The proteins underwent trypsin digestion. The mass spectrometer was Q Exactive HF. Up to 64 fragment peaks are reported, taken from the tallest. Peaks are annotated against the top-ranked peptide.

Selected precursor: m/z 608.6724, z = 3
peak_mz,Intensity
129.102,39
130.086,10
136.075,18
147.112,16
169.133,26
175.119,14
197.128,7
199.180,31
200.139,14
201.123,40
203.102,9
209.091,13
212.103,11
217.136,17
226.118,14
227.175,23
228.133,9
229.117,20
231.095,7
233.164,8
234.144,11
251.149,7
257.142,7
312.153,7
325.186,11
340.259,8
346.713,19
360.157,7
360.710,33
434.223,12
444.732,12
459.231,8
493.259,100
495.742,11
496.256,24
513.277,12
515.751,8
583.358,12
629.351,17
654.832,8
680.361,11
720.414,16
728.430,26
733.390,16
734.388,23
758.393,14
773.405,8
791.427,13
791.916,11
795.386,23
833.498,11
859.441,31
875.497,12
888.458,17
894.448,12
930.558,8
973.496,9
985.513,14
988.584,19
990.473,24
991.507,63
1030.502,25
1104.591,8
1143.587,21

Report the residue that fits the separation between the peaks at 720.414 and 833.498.
The residue matching the gap of 113.084 is leucine or isoleucine (L/I), residue mass 113.084.

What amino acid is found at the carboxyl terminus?
That is lysine (K).

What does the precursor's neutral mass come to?
1822.995 Da, which is the difference m/z − 1.00728 multiplied by 3.

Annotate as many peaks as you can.
147.11 y1, 434.22 y4, 680.36 y6, 795.39 y7, 894.45 y8, 991.51 y9, 496.26 y9++, 1104.59 y10, 791.43 y14++, 583.36 b5, 720.41 b6, 360.71 b6++, 833.50 b7, 930.56 b8, 129.10 y1-H2O, 130.09 y1-NH3, 973.50 y9-H2O, 733.39 y13-NH3++, 226.12 b2-NH3, 325.19 b3-NH3, 312.15 internal PVD

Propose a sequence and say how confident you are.
NKVQIHLPVDFVTADK (99%)
Likely co-fragmented peptide: IMDPNIIGAEHYNIAR, 3+, precursor 609.65. Ions: 175.12 y1, 360.16 b3, 773.41 y6, 1030.50 y9, 1143.59 y10